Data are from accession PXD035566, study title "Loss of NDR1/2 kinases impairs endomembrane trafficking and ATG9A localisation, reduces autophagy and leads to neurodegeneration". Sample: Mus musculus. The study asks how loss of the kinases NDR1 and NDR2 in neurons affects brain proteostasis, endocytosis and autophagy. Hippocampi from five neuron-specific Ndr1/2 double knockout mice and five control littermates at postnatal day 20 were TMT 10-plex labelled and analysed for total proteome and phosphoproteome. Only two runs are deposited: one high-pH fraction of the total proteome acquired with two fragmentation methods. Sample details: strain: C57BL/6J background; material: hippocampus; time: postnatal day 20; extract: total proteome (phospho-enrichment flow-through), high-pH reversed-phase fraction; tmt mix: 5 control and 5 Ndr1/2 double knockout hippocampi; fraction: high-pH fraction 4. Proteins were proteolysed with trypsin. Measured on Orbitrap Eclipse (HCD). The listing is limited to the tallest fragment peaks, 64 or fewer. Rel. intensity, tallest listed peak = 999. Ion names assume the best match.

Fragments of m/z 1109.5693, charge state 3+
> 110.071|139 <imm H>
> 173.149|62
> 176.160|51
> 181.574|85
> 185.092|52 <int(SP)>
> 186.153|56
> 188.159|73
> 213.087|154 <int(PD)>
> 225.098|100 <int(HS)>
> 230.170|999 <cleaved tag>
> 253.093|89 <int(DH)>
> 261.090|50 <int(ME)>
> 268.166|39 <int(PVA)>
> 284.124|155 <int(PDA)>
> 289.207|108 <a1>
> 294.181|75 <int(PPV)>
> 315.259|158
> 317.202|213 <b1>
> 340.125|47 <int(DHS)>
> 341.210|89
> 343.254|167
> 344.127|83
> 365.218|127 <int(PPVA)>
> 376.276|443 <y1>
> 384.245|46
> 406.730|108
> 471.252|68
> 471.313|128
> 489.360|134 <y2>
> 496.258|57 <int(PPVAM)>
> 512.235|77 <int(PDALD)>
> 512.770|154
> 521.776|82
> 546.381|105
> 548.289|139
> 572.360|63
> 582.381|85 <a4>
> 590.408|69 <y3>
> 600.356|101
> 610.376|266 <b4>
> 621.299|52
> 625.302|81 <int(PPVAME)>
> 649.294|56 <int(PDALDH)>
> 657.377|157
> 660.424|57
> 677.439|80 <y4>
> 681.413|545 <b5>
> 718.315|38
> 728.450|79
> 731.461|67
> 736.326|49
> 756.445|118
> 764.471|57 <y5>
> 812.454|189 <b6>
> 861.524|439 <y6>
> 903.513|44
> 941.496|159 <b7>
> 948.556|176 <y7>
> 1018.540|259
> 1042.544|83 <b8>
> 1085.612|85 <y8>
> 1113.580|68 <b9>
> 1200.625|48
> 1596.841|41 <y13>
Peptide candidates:
* (+229.16)-SPPVAMETASTGMAAVPDALDHSPSSTLK(+229.16), 0.99
Mods: a TMT 6/10/11-plex tag on the N-terminus and a TMT 6/10/11-plex tag on K29; Calculated monoisotopic mass: 3325.6940 Da; Bonds covered: 16 of 28; Species: Mus musculus; Stretches of unproven order: P2-V4, S10-V16, P17-D21
Likely also present: (+229.16)-IQEGVFDINNEANGIK(+229.16), charge 2, m/z 1110.11; its peaks: b2 471.313, y3 546.381, b3 600.356, b4 657.377, y4 660.424, y5 731.461, b5 756.445, b6 903.513, b7 1018.540